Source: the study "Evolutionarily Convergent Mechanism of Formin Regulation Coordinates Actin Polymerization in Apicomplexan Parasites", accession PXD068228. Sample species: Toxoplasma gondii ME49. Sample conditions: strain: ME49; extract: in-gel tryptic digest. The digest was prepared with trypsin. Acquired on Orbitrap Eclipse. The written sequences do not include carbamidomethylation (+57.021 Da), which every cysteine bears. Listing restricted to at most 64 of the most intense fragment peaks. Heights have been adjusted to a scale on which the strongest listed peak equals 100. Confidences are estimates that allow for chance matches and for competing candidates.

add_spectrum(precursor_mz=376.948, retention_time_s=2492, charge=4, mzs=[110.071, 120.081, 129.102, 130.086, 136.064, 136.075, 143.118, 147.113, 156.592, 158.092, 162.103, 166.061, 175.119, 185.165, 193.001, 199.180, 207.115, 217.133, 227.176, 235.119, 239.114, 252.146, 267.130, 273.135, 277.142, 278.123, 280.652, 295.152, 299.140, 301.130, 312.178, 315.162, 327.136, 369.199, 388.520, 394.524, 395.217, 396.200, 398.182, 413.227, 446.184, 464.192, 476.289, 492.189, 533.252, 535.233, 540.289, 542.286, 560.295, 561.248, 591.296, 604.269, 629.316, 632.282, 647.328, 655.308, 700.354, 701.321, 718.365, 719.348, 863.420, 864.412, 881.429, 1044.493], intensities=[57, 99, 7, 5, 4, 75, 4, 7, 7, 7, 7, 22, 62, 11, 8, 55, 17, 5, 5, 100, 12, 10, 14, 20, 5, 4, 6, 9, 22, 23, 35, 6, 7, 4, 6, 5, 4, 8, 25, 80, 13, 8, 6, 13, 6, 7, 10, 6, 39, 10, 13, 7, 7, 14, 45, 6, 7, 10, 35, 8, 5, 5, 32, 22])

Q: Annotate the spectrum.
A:
110.071,immonium H
120.081,immonium F
136.075,immonium Y
156.592,y2²⁺
158.092,y1-NH3
175.119,y1
199.180,a2
207.115,y3²⁺
227.176,b2
235.119,internal-PH
239.114,internal-TH
273.135,internal-HY-CO
280.652,y4²⁺
295.152,y2-NH3
299.140,internal-YY-CO
301.130,internal-HY
312.178,y2
315.162,y5-H2O²⁺
327.136,internal-YY
394.524,y9³⁺
395.217,y3-H2O
396.200,y3-NH3
398.182,internal-PHY
413.227,y3
464.192,internal-HYY
535.233,internal-HYYA
542.286,y4-H2O
560.295,y4
561.248,internal-PHYY
629.316,y5-H2O
632.282,internal-PHYYA
647.328,y5
700.354,y6-H2O
718.365,y6
863.420,y7-H2O
881.429,y7
1044.493,y8

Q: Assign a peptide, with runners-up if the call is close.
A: IIPHYYASFTHR
Reliability: very strong

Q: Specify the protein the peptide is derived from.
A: CRAL-TRIO domain-containing protein (TGME49_215160, A0A125YPS2), residues 67 to 78.